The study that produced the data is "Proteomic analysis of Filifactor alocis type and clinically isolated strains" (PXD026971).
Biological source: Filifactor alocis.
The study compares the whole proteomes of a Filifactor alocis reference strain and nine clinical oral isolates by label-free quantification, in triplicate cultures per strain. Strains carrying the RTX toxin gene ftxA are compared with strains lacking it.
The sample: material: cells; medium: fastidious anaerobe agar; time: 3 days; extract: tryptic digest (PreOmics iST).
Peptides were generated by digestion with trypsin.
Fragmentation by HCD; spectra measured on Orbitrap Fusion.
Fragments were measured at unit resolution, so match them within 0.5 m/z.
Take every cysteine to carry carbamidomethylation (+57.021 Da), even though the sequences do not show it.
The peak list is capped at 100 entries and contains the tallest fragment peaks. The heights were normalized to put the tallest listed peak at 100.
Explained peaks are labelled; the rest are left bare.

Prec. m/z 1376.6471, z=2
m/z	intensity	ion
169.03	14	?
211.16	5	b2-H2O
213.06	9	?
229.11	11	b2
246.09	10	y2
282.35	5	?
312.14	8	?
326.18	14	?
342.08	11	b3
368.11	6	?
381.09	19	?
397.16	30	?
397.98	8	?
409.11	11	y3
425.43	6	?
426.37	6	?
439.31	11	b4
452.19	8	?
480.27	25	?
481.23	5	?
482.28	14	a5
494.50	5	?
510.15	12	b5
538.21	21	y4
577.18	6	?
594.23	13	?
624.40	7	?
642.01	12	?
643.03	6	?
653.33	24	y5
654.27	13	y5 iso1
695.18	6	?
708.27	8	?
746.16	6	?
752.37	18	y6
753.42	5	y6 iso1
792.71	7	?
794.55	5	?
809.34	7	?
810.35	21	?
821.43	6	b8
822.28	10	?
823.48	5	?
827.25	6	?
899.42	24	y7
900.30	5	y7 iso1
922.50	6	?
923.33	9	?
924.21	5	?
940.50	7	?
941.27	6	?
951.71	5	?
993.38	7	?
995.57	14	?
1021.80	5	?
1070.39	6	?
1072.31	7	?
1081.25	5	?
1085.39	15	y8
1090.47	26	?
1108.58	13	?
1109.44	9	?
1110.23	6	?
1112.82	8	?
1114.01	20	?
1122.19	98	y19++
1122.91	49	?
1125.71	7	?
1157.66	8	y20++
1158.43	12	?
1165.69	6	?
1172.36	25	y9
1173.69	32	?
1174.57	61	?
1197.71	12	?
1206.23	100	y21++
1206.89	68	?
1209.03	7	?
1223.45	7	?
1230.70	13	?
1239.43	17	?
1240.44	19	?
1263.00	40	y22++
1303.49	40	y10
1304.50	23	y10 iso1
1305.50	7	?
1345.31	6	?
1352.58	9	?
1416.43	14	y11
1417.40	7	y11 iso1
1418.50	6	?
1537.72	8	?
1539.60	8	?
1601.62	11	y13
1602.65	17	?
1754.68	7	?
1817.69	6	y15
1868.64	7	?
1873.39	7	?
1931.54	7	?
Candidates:
1) IDIPAPDVNTN[Deamidated]GQIMSWM[Oxidation]VDEYVK (0.80)
2) IDIPAPDVNTNGQ[Deamidated]IMSWM[Oxidation]VDEYVK (0.10)
Source protein: Glutamate dehydrogenase (gluD, D6GU59) | Residues: 140-163 | Species: Filifactor alocis | Precursor neutral mass: 2751.280 Da